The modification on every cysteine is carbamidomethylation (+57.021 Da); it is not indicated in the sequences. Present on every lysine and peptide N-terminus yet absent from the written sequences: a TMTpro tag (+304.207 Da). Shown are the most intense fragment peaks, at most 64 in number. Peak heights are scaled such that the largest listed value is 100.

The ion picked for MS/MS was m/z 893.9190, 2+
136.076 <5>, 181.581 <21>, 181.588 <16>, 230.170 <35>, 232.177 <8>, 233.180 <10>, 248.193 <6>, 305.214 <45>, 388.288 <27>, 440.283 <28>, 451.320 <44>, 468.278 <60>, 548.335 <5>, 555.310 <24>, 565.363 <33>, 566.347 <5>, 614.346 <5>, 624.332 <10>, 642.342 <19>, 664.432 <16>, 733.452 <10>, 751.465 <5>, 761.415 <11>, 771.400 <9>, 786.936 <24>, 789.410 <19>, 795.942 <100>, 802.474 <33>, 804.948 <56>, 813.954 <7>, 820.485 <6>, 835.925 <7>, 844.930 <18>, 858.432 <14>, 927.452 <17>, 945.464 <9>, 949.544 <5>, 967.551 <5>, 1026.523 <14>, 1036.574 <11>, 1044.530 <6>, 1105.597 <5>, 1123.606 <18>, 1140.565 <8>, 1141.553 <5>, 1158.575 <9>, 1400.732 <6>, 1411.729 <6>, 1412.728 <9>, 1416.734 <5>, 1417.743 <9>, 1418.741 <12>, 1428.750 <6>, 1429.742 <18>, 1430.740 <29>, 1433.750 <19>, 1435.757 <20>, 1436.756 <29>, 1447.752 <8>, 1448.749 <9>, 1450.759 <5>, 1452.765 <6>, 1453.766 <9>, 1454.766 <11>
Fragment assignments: y1 451.320; y2 565.363; y3 664.432; b1 468.278; b2 555.310; b3 642.342; b4 789.410; y2-NH3 548.335; y4-H3PO4 733.452; b3-H2O 624.332; b4-H2O 771.400; b5-H3PO4 858.432; a1 440.283; a3 614.346; a4 761.415; p-H3PO4^2+ 844.930; imm. Y 136.076; whole tag 305.214
Putative peptide: YSSFS(ph)S(ph)VNK
Estimated probability: 0.55
Other possibilities: YSS(ph)FSS(ph)VNK (confidence 0.35); YSS(ph)FS(ph)SVNK (confidence 0.10)
Observed mass: 1785.823 Da

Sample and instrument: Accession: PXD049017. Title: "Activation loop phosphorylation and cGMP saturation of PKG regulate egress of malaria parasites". Sampled organism(s): Plasmodium falciparum 3D7. Protease for the digest: trypsin. Spectra were recorded on Orbitrap Eclipse using HCD fragmentation.